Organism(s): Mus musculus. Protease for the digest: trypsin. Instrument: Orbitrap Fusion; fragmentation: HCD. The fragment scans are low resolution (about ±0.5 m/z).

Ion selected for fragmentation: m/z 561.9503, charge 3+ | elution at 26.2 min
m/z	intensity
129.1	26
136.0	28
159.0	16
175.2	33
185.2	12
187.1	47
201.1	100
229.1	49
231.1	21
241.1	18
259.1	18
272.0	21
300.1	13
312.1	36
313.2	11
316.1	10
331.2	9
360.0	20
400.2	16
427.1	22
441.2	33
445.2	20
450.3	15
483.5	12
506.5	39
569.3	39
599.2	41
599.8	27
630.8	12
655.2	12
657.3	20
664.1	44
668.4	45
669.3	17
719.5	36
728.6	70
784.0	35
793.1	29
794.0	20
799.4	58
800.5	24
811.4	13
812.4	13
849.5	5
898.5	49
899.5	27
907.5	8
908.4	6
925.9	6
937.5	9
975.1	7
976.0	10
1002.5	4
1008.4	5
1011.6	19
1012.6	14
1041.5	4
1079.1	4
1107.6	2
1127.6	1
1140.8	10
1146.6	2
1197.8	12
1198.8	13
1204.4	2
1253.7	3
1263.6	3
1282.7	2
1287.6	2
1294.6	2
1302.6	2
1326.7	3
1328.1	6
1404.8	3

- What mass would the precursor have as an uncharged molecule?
  Taking the proton mass 1.00728 off the m/z and then multiplying by 3 gives 1682.829 Da.

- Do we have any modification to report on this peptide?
  Nope.

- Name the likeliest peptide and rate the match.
  VEEEGEIVMVKEHR
Match confidence: 99%

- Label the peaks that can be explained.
  - y1, 175.2
- a2, 201.1
- b2, 229.1
- y2, 312.1
- y6²⁺ or y10³⁺, 400.2
- y3, 441.2
- y8²⁺, 506.5
- y4, 569.3
- y10²⁺, 599.2
- y11²⁺, 664.1
- y5, 668.4
- y5 M+1, 669.3
- y12-H2O²⁺, 719.5
- y12²⁺, 728.6
- y13-H2O²⁺, 784.0
- y13²⁺, 793.1
- y6, 799.4
- y6 M+1, 800.5
- y7, 898.5
- y7 M+1, 899.5
- y8, 1011.6
- y8 M+1, 1012.6
- y10, 1197.8
- y11, 1326.7